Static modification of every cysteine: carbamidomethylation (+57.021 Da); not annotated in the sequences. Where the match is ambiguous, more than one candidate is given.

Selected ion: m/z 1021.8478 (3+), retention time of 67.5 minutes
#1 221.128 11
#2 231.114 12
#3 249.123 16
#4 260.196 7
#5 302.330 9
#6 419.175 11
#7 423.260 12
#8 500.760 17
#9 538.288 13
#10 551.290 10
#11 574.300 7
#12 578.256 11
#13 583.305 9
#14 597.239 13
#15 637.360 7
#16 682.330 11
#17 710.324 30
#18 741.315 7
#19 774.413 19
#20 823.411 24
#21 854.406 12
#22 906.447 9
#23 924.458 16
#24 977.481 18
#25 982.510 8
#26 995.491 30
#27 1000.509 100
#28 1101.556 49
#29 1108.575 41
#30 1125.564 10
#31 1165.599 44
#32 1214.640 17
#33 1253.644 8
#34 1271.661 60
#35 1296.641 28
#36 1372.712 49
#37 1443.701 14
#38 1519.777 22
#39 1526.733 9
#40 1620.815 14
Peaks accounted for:
y2 +LK: 260.196
y3 +Y: 423.260
y4 +D: 538.288
y5 +V: 637.360
y6 +H: 774.413
y8 +PE: 1000.509
y8²⁺: 500.760
y9 +T: 1101.556
y10 +L: 1214.640
y11 +G: 1271.661
y12 +T: 1372.712
y13 +F: 1519.777
y14 +T: 1620.815
b5: 597.239
b6 +I: 710.324
b7 +L: 823.411
b8 +T: 924.458
b9 +A: 995.491
b10 +I: 1108.575
b11 +G: 1165.599
b11²⁺: 583.305
b12 +M: 1296.641
b13 +F: 1443.701
y11-H2O: 1253.644
b8-H2O: 906.447
b9-H2O: 977.481
b11-H2O²⁺: 574.300
b14-H2O: 1526.733
a6: 682.330
int. FT-CO: 221.128
int. FT-H2O: 231.114
int. FT: 249.123
int. PEHVD: 578.256
int. PEHVDY: 741.315
Best candidate: GTWDHILTAIGMFTFTGLTPEHVDYLK
Probability: 0.99
PTMs: none
Molecular formula: C143H211N33O40S
Calculated mass: 3062.5212 Da
Share of listed intensity explained: 93%
Bonds covered: 20 of 26

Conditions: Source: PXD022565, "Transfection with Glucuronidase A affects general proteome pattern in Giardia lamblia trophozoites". organism=Giardia duodenalis assemblage B. Protein cleavage by trypsin. Acquired on Q Exactive HF with HCD.